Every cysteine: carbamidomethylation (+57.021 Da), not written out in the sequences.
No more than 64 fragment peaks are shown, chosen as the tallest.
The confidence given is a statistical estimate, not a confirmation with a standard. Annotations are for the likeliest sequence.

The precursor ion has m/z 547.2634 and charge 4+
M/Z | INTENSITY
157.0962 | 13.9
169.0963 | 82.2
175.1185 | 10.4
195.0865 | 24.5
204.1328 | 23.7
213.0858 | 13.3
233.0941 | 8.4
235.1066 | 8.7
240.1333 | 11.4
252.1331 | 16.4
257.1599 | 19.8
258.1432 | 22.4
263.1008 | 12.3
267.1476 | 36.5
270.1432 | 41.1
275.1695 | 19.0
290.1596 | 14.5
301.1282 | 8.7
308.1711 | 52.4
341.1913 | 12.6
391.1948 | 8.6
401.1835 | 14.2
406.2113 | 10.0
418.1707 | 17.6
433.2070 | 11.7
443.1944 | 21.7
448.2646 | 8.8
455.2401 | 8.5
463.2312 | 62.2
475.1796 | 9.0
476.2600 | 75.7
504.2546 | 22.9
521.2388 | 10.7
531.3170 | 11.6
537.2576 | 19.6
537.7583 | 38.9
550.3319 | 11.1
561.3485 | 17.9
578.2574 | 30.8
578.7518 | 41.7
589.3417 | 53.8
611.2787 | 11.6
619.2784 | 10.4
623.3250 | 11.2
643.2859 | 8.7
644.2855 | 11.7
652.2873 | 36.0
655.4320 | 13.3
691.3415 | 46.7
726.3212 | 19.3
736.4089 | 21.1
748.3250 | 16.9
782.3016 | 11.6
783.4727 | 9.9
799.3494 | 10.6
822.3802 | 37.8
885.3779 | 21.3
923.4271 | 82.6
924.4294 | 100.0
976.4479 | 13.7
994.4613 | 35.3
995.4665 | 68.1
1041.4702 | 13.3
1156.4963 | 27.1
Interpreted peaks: {"y2": 204.1328, "y3": 341.1913, "y4": 504.2546, "y5": 619.2784, "y6": 748.3250, "y7": 885.3779, "y7(2+)": 443.1944, "y9": 1041.4702, "y9(2+)": 521.2388, "y10": 1156.4963, "y10(2+)": 578.7518, "y11(2+)": 652.2873, "y13(2+)": 799.3494, "b2": 195.0865, "b3": 308.1711, "b5": 476.2600, "b6": 589.3417, "b7": 736.4089, "b16(2+)": 923.4271, "y11-18(2+)": 643.2859, "b3-18": 290.1596, "a5": 448.2646, "a6": 561.3485}
Leading candidate: HGIPAIFFFN[Deamidated]GVHEDYHGK (confident, 99%)
Mods: deamidation on N10 | Precursor mass error: -6.2 ppm | Organism: Flavobacterium johnsoniae | Order not fixed by the main ion series: H1-G2, P4-A5, G11-V12, G18-K19

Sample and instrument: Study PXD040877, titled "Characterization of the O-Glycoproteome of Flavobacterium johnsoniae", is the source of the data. Taxon: Flavobacterium johnsoniae UW101. Sample details: strain: UW101; material: soluble fraction; extract: SDS-PAGE gel bands, trypsin digest. Protein digestion was performed with trypsin. What were the spectra measured on? Orbitrap Fusion Lumos.